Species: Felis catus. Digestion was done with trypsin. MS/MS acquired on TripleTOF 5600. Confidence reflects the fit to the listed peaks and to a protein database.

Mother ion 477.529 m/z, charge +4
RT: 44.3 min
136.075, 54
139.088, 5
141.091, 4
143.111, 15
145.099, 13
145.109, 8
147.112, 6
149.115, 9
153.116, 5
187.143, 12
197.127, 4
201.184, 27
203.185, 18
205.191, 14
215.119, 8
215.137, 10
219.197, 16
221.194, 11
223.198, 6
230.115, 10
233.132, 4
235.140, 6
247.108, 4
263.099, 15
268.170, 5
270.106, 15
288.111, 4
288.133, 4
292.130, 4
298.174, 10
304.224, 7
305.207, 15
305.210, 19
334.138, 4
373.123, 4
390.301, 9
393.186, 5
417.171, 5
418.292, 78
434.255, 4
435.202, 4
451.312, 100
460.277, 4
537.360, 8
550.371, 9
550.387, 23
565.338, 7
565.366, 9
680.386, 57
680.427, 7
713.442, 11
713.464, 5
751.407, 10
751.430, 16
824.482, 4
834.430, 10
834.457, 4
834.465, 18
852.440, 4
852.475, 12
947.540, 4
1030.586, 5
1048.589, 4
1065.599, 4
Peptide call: (itraq8)-LFDATLTQYVK(itraq8) - 99%
Modifications: an iTRAQ 8-plex tag on the N-terminus and an iTRAQ 8-plex tag on K11; Molecular formula: C75[13C]14H143N19[15N]2O24; Calculated monoisotopic mass: 1906.1025 Da; Intensity explained: 58%; Backbone bonds with an ion: 8 of 10; Protein: Tetratricopeptide repeat protein 38 (TTC38, A0ABI8A2M0); Taxon: Felis catus; Order not fixed by the main ion series: L6-Q8
Interpreted peaks: y(1) 451.31 | b(1) 418.29 | b(3) 680.39 | Imm-Y 136.08 | y(2) 550.39 | intact tag 305.21 | b(5)-H2O 834.47 | b(4) 751.43 | int FD 263.10 | b(5) 852.48 | int TL-CO 187.14 | y(3) 713.44 | int TL 215.14 | a(1) 390.30 | b(2) 565.37 | a(2) 537.36 | int FDA 334.14 | int TL-H2O 197.13 | y(4)-NH3 824.48 | b(7)-H2O 1048.59 | b(6)-H2O 947.54